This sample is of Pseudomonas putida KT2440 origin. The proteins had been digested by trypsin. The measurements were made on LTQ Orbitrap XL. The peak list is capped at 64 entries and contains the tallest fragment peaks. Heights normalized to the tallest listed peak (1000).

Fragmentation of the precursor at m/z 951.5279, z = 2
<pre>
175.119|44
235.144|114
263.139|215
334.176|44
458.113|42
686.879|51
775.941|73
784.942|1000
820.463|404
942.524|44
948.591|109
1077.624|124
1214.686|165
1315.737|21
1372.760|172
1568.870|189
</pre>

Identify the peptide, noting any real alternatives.
1. VYAPVGTHETLLAYLVR [99%]

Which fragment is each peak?
175.119 y1 | 948.591 y8 | 1077.624 y9 | 1214.686 y10 | 1315.737 y11 | 1372.760 y12 | 686.879 y12++ | 1568.870 y14 | 784.942 y14++ | 820.463 y15++ | 263.139 b2 | 334.176 b3 | 775.941 y14-H2O++ | 235.144 a2 | 942.524 precursor-H2O++